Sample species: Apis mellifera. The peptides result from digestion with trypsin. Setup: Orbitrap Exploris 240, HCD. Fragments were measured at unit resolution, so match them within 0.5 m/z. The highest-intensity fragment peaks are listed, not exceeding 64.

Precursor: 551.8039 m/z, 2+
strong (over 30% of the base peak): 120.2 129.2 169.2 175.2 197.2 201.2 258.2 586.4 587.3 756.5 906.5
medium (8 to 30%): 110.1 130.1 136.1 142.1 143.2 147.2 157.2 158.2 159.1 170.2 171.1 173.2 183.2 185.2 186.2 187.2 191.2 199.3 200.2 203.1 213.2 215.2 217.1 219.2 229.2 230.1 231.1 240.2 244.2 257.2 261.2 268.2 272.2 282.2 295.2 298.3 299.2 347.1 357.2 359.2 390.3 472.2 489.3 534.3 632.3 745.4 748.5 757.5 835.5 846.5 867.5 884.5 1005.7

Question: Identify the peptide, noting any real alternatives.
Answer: FAQGLPVTNR [0.99]

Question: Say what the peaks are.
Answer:
y1 175.2
y3 390.3
y4 489.3
y5 586.4
y7 756.5
y8 884.5
b2 219.2
b3 347.1
y1-H2O 157.2
y2-NH3 272.2
y8-NH3 867.5
b2-H2O 201.2
a2 191.2
y5 iso1 587.3
y7 iso1 757.5

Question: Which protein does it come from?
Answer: Palmitoyltransferase (LOC550989, A0A7M7MVA2), residues 117 to 126.